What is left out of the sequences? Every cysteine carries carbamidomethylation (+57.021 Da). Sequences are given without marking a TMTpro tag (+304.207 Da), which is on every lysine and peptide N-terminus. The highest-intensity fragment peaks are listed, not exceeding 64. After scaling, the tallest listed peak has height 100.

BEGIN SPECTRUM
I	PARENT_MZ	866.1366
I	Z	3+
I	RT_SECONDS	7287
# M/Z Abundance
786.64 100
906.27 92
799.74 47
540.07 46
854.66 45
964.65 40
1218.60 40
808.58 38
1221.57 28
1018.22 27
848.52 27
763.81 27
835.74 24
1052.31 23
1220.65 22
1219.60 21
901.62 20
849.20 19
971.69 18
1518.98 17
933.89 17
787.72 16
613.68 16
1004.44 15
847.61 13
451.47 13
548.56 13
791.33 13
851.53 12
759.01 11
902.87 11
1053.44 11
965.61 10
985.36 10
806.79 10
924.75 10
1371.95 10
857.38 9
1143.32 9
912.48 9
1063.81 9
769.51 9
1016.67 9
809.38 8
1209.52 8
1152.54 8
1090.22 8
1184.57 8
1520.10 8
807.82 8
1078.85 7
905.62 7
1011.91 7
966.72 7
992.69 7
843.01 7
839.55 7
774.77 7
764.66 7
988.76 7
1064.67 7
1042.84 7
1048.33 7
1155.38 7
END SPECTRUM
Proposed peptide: ILKDFPEEDDPTNWLR
Probability: 0.90
Molecular formula: C106[13C]14H184N24[15N]4O35; Theoretical neutral mass: 2595.3830 Da; Matched intensity: 37%; Bonds covered: 7 of 15; Taxon: Homo sapiens; Stretches of unproven order: L2-D4, P6-E8, P11-W14, L15-R16
Peak annotations: 786.64: y6; 901.62: y7; 451.47: y7²⁺; 1016.67: y8; 1371.95: y11; 1518.98: y12; 1090.22: y15²⁺; 1078.85: b4; 540.07: b4²⁺; 613.68: b5²⁺; 791.33: b8²⁺; 848.52: b9²⁺; 906.27: b10²⁺; 1155.38: b14²⁺; 769.51: y6-NH3; 839.55: b9-H2O²⁺; 787.72: y6 isotope; 1520.10: y12 isotope

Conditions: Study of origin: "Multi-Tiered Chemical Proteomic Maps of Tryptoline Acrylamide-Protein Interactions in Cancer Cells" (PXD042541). This one is from Homo sapiens. enzyme=trypsin. The data were collected using CID fragmentation. MS2 resolution: low (0.5 m/z tolerance).